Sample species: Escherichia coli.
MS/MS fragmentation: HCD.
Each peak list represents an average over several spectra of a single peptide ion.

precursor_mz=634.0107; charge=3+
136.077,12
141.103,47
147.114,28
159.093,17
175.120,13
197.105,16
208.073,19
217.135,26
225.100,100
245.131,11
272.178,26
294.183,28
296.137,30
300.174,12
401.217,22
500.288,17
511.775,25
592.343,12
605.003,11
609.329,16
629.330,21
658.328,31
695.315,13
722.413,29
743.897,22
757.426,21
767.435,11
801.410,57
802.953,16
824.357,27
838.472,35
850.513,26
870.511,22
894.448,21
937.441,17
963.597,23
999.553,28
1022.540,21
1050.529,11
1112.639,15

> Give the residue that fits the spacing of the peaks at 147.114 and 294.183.
The match is phenylalanine (F): gap 147.069, residue mass 147.068.

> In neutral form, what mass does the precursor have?
The value is 1899.010 Da, the product of (m/z − 1.00728) and 3.

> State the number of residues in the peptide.
17 residues.

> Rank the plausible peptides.
#1 SHAAAQEEILKLSEVFK, 99%

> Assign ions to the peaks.
y1 = 147.114, y2 = 294.183, y5 = 609.329, y6 = 722.413, y7 = 850.513, y8 = 963.597, y13 2+ = 767.435, y14 2+ = 802.953, y15 2+ = 838.472, y16 3+ = 605.003, b2 = 225.100, b3 = 296.137, b7 = 695.315, b8 = 824.357, b9 = 937.441, b10 = 1050.529, a2 = 197.105, a10 = 1022.540